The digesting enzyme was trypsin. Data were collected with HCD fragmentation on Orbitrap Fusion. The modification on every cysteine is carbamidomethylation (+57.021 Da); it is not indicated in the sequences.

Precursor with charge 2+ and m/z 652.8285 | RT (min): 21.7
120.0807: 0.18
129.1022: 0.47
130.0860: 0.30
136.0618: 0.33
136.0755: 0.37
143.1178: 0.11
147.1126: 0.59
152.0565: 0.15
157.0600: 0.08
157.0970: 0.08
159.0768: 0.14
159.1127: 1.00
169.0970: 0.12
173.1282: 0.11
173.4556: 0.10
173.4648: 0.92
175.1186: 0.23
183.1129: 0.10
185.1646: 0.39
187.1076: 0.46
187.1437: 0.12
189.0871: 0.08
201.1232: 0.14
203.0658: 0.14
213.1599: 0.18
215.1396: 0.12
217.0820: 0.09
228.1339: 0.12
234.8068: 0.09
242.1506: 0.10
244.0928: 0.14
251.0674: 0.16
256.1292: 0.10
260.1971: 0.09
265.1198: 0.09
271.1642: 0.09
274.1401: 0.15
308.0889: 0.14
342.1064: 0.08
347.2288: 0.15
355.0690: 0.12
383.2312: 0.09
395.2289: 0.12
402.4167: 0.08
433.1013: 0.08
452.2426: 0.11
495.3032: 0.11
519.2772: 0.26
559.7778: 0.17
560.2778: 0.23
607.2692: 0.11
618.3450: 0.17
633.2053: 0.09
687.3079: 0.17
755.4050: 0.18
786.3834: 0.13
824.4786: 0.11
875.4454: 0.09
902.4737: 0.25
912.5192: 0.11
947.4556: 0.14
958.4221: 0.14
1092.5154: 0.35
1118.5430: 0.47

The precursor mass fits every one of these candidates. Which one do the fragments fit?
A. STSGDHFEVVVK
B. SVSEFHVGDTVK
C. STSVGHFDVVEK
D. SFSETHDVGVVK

B
Matched ions (b and y): 2 for A, 13 for B, 2 for C and 1 for D.

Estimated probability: 99%
Peaks accounted for:
mz,ion
147.1126,y1
347.2288,y3
519.2772,y5
618.3450,y6
755.4050,y7
902.4737,y8
1118.5430,y10
559.7778,y10(2+)
187.1076,b2
274.1401,b3
687.3079,b6
786.3834,b7
958.4221,b9
129.1022,y1-H2O
130.0860,y1-NH3
169.0970,b2-H2O
256.1292,b3-H2O
159.1127,a2
120.0807,immonium F
560.2778,y10(2+) iso1